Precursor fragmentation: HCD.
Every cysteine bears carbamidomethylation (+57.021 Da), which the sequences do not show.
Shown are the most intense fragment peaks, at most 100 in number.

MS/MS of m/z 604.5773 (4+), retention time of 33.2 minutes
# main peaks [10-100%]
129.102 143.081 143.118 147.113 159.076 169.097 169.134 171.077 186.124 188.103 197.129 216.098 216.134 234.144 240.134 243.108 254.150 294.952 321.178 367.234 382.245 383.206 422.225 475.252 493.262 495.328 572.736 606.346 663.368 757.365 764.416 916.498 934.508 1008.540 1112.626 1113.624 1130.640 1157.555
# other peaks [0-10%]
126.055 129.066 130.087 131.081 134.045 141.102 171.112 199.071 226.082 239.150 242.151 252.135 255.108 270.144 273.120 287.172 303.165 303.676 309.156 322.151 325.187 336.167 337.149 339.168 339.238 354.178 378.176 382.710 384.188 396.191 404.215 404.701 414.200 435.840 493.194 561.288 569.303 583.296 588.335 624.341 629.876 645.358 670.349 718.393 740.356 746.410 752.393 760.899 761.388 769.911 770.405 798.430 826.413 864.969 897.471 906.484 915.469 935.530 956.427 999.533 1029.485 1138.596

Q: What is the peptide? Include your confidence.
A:
1) NTGKPATSSANQKPVGLTGLATSSK - 99%

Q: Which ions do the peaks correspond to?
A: 129.10 is y1-H2O | 130.09 is y1-NH3 | 131.08 is int(TG-CO) | 141.10 is int(PA-CO) | 143.12 is int(GL-CO) | 147.11 is y1 | 159.08 is int(TG) | 169.10 is int(PA) | 169.13 is int(PV-CO) | 171.11 is int(GL) | 186.12 is int(GK) | 188.10 is a2 | 197.13 is int(PV) | 199.07 is b2-NH3 | 216.10 is b2 | 216.13 is y2-H2O | 234.14 is y2 | 242.15 is int(GLA) | 243.11 is int(NQ) | 252.14 is int(PAT-H2O) | 254.15 is int(PVG) | 255.11 is b3-H2O | 270.14 is int(PAT) | 273.12 is b3 | 287.17 is int(TGK) | 303.17 is y3-H2O | 303.68 is y6 2+ | 321.18 is y3 | 367.23 is int(PVGL) | 382.25 is int(KPVG) | 382.71 is y8 2+ | 383.21 is b4-H2O | 384.19 is b4-NH3 | 404.22 is y4-H2O | 414.20 is b9-NH3 2+ | 422.23 is y4 | 475.25 is y5-H2O | 493.26 is y5 | 569.30 is b6 | 588.34 is y6-H2O | 606.35 is y6 | 629.88 is y13 2+ | 645.36 is y7-H2O | 663.37 is y7 | 670.35 is b7 | 740.36 is b8-NH3 | 746.41 is y8-H2O | 760.90 is b16-H2O 2+ | 761.39 is b16-NH3 2+ | 764.42 is y8 | 769.91 is b16 2+ | 826.41 is b9-H2O | 864.97 is y18-NH3 2+ | 916.50 is y10-H2O | 934.51 is y10 | 999.53 is y21-NH3 2+ | 1029.49 is b11 | 1112.63 is y12-H2O | 1113.62 is y12-NH3 | 1130.64 is y12 | 1157.56 is b12

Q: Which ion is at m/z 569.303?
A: m/z 569.303 corresponds to b6, i.e. the first 6 residues (NTGKPA), charge 1+.

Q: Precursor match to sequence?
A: theoretical_mz=604.5764; error=+1.5 ppm.

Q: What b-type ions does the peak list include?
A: b2, b3, b6, b7, b11, b12 and b16.